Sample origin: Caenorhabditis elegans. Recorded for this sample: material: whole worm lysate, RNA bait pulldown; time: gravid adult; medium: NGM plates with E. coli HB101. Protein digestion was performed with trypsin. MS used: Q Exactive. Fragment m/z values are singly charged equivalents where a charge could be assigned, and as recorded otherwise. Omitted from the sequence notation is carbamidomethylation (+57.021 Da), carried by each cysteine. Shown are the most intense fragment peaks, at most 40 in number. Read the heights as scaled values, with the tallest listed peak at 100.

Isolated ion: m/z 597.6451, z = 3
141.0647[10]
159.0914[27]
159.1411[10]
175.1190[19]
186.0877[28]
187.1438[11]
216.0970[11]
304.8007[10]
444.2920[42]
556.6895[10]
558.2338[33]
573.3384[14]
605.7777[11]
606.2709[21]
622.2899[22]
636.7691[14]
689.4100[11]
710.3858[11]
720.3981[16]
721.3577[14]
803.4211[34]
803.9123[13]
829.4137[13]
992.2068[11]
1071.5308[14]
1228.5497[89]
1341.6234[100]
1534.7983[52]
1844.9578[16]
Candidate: ANAAMRDVLEFEGVLR - 90%
Formula: C77H127N23O24S; Theoretical neutral mass: 1789.9145 Da; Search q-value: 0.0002; Order taken from the database: A1-N2, A4-V8, L9-E10, G13-L15
Annotated peaks: y1 175.1190; b2 186.0877; y4 444.2920; y5 573.3384; y6 720.3981; y14²⁺ 803.4211; b8 829.4137; b10 1071.5308; y13 1534.7983